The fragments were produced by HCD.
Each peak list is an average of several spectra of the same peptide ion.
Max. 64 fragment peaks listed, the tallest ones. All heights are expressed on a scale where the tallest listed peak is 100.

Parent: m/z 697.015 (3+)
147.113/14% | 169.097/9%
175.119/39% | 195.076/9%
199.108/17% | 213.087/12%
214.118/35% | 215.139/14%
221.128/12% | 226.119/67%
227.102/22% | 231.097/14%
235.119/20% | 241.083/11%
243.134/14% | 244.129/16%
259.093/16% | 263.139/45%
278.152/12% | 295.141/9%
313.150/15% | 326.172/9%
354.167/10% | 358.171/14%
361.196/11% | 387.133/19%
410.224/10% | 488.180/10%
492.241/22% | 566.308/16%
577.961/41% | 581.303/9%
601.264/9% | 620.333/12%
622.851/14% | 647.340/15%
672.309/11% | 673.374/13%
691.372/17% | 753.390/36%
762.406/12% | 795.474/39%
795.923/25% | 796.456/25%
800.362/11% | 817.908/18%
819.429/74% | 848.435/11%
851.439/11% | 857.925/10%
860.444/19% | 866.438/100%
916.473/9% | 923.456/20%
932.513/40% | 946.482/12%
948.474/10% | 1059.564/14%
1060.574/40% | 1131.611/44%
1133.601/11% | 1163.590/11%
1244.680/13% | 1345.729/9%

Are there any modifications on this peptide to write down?
Yes, the peptide carries carbamidomethylation on C7.

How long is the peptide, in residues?
Its length is 19 residues.

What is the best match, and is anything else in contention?
1. GSVNPEC[+57.0215]TLAQLGAAKMWR 0.99

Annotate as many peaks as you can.
175.12 = y1, 361.20 = y2, 492.24 = y3, 620.33 = y4, 691.37 = y5, 762.41 = y6, 819.43 = y7, 932.51 = y8, 1060.57 = y9, 1131.61 = y10, 566.31 = y10++, 622.85 = y11++, 1345.73 = y12, 673.37 = y12++, 753.39 = y13++, 817.91 = y14++, 866.44 = y15++, 923.46 = y16++, 244.13 = b3, 358.17 = b4, 857.93 = y15-NH3++, 226.12 = b3-H2O, 199.11 = internal PE-CO, 214.12 = internal VN, 215.14 = internal TL, 227.10 = internal PE, 387.13 = internal PEC[+57.0215], 488.18 = internal PEC[+57.0215]T, 601.26 = internal PEC[+57.0215]TL, 672.31 = internal PEC[+57.0215]TLA

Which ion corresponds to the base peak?
m/z 866.438 corresponds to y15++, i.e. the last 15 residues (PECTLAQLGAAKMWR), charge 2+.

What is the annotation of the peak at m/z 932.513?
The ion y8 gives the peak at m/z 932.513; it corresponds to the last 8 residues (LGAAKMWR), charge 1+.